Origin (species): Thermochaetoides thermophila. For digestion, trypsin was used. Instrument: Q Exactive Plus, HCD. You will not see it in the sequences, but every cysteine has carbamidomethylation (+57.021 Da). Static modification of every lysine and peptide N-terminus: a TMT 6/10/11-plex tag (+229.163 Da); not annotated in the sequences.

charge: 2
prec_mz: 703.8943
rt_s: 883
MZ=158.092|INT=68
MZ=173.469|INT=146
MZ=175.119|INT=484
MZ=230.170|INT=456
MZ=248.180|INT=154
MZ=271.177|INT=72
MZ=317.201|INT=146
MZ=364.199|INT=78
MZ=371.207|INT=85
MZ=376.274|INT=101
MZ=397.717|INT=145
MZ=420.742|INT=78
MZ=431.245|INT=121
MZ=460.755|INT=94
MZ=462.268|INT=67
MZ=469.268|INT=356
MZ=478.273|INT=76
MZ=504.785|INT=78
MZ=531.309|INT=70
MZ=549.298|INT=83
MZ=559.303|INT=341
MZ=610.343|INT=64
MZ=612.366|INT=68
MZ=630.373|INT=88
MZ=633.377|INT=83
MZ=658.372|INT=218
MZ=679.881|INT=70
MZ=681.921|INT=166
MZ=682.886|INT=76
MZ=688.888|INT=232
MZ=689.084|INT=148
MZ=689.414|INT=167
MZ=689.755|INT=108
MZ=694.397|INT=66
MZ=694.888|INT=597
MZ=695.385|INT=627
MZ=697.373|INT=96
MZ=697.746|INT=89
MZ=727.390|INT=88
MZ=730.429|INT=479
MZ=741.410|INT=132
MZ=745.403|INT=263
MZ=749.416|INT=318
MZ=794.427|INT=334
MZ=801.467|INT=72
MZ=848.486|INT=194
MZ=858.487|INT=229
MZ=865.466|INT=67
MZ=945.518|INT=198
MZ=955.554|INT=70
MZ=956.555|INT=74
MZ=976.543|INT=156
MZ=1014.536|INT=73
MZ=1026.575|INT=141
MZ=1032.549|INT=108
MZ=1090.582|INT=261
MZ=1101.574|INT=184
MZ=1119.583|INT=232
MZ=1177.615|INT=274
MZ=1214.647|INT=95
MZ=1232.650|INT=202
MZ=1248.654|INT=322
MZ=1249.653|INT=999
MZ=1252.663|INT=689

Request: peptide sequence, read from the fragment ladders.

With m/z 703.8943 and charge 2+, the precursor has a neutral mass of 1405.774 Da.

From a start of water plus a proton (19.018), the y ions read from the C-terminal end:
y1 175.119: +156.101 = R
y? 462.268: +287.149 = tentatively M + R, order unknown
y? 549.298: +87.030 = S
y? 749.416: +200.118 = tentatively L/I + S, or T + V, order unknown
y? 848.486: +99.070 = V
y? 976.543: +128.057 = Q
y? 1090.582: +114.039 = N
Gap between the last y ion and the whole peptide (MH+): 316.20 = S with the terminal +229.16

b series, read from the N-terminus, beginning at a proton (1.007):
b1 317.201: +316.194 = S with the terminal +229.16
b2 431.245: +114.044 = N
b3 559.303: +128.058 = Q
b4 658.372: +99.069 = V
b5 745.403: +87.031 = S
b6 858.487: +113.084 = L/I
b7 945.518: +87.031 = S
b8 1032.549: +87.031 = S
b9 1119.583: +87.034 = S
Subtract the last b ion from the whole peptide (MH+, less water): 269.19 = tentatively L/I + R, order unknown

Joining the ladders at b 1119.583 and y 175.119: 113.09 = L/I

So the match is SNQVSLSSSIR, and its mass works out to 1405.773 Da. The ladders do not distinguish L from I.

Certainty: almost certain, 99%
Ions assigned:
695.385	prec-NH3++
694.888	prec-H2O++
175.119	y1+
230.170	cleaved tag
559.303	b3+
749.416	y7+
745.403	b5+
1090.582	y10+
1119.583	b9+
858.487	b6+
658.372	b4+
945.518	b7+
848.486	y8+
1101.574	b9-H2O+
976.543	y9+
317.201	b1+
431.245	b2+
1032.549	b8+
1214.647	b10-H2O+
727.390	b5-H2O+
630.373	a4+
549.298	y5+
1014.536	b8-H2O+
271.177	y2-NH3+
531.309	a3+
158.092	y1-NH3+
462.268	y4+